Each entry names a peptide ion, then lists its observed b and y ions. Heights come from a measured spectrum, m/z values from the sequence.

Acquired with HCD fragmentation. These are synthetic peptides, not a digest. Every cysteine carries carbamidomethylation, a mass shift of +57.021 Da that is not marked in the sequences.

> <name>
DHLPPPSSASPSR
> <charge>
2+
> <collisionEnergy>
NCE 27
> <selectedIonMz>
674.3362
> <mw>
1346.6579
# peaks
253.093;37 = b2, 366.177;68 = b3, 394.698;1 = y8(2+), 443.225;5 = y9(2+), 463.230;1 = b4,
491.751;40 = y10(2+), 548.293;3 = y11(2+), 657.336;1 = b6, 788.390;3 = y8, 885.442;7 = y9,
982.495;100 = y10, 1095.579;7 = y11

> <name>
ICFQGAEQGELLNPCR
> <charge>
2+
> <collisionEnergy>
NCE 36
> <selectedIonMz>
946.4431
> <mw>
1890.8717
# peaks
175.119;19 = y1, 274.122;76 = b2, 335.150;6 = y2, 421.190;10 = b3, 432.202;100 = y3,
546.245;53 = y4, 549.249;3 = b4, 606.270;2 = b5, 659.329;25 = y5, 677.308;1 = b6,
772.413;34 = y6, 806.350;2 = b7, 901.456;11 = y7, 958.477;53 = y8, 1086.536;36 = y9,
1215.579;32 = y10, 1286.616;18 = y11, 1343.637;58 = y12, 1471.696;11 = y13, 1618.764;11 = y14

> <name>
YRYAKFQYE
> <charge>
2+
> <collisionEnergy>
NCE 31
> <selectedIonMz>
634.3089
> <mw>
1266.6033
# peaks
148.060;33 = y1, 311.124;91 = y2, 320.172;26 = b2, 415.221;15 = b6(2+), 439.182;14 = y3,
479.251;38 = b7(2+), 554.272;76 = b4, 560.782;27 = b8(2+), 682.367;84 = b5, 829.436;30 = b6,
948.446;10 = y7, 957.494;100 = b7, 1120.557;10 = b8

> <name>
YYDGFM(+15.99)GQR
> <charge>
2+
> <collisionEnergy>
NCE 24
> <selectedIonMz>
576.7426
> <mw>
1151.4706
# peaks
175.119;4 = y1, 303.178;1 = y2, 327.134;23 = b2, 360.199;7 = y3, 413.679;3 = y7(2+),
442.161;11 = b3, 495.211;10 = y8(2+), 499.182;2 = b4, 507.234;8 = y4, 654.303;6 = y5,
711.324;26 = y6, 826.351;100 = y7, 989.415;15 = y8

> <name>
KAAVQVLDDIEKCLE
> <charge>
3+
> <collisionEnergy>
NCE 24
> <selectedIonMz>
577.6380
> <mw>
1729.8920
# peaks
148.060;79 = y1, 200.139;2 = b2, 249.655;10 = b5(2+), 261.145;13 = y2, 271.176;3 = b3,
299.190;18 = b6(2+), 339.660;2 = y5(2+), 355.732;20 = b7(2+), 370.245;15 = b4, 396.202;12 = y6(2+),
413.245;9 = b8(2+), 421.175;7 = y3, 453.715;3 = y7(2+), 470.759;22 = b9(2+), 498.303;33 = b5,
511.229;6 = y8(2+), 527.301;5 = b10(2+), 549.270;24 = y4, 567.771;8 = y9(2+), 591.822;3 = b11(2+),
597.372;100 = b6, 655.869;11 = b12(2+), 678.313;77 = y5, 710.456;20 = b7, 735.885;95 = b13(2+),
791.397;15 = y6, 792.427;94 = b14(2+), 825.483;12 = b8, 906.424;17 = y7, 940.510;52 = b9,
1021.451;44 = y8, 1053.594;7 = b10, 1134.535;5 = y9, 1182.636;6 = b11, 1310.731;2 = b12

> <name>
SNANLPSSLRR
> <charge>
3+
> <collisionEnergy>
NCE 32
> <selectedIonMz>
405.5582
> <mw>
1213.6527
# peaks
175.119;21 = y1, 202.082;30 = b2, 266.172;2 = y4(2+), 273.119;4 = b3, 309.688;6 = y5(2+),
358.214;100 = y6(2+), 414.756;37 = y7(2+), 471.778;25 = y8(2+), 507.296;55 = y9(2+), 531.336;3 = y4,
564.318;7 = y10(2+), 618.368;7 = y5, 715.421;18 = y6

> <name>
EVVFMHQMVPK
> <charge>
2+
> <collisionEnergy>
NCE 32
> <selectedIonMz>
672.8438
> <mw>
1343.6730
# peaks
147.113;14 = y1, 229.118;42 = b2, 244.166;100 = y2, 328.187;15 = b3, 343.234;6 = y3,
370.200;5 = y6(2+), 372.181;2 = b6(2+), 435.720;3 = y7(2+), 474.274;3 = y4, 475.255;3 = b4,
509.254;13 = y8(2+), 558.788;15 = y9(2+), 602.333;6 = y5, 739.392;16 = y6, 743.354;7 = b6,
870.432;15 = y7, 871.413;14 = b7, 1002.454;16 = b8, 1017.501;19 = y8, 1101.522;18 = b9,
1116.569;10 = y9

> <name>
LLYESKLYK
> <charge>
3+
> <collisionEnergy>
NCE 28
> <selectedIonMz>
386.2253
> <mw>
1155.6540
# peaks
147.113;31 = y1, 227.175;21 = b2, 310.176;35 = y2, 319.697;11 = y5(2+), 384.219;5 = y6(2+),
390.239;2 = b3, 423.260;27 = y3, 465.750;100 = y7(2+), 522.292;28 = y8(2+), 551.355;8 = y4,
638.387;68 = y5, 734.408;2 = b6, 767.430;79 = y6, 930.493;29 = y7

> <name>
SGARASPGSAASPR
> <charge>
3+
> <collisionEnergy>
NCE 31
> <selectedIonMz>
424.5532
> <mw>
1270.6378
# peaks
175.119;37 = y1, 251.143;5 = y5(2+), 265.638;9 = b6(2+), 272.172;19 = y2, 359.204;41 = y3,
371.696;5 = y8(2+), 372.199;12 = b4, 430.241;100 = y4, 443.236;12 = b5, 501.278;46 = y5,
530.268;58 = b6, 588.310;24 = y6, 627.321;17 = b7, 645.331;28 = y7, 684.342;31 = b8,
771.374;19 = b9, 842.411;7 = b10

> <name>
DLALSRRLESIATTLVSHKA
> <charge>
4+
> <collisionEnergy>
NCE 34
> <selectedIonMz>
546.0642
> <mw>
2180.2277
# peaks
218.150;27 = y2, 221.624;7 = y4(2+), 229.118;15 = b2, 271.158;21 = y5(2+), 300.155;4 = b3,
327.700;15 = y6(2+), 355.209;24 = y3, 378.224;9 = y7(2+), 406.741;2 = b7(2+), 428.748;2 = y8(2+),
442.241;78 = y4, 476.272;2 = b13(3+), 527.804;6 = b9(2+), 541.309;93 = y5, 571.320;15 = b10(2+),
627.862;37 = b11(2+), 654.393;28 = y6, 663.380;69 = b12(2+), 685.388;2 = y13(2+), 698.067;4 = b19(3+),
713.904;50 = b13(2+), 755.441;63 = y7, 764.428;100 = b14(2+), 812.474;6 = b7, 820.970;48 = b15(2+),
856.489;4 = y8, 870.504;3 = b16(2+)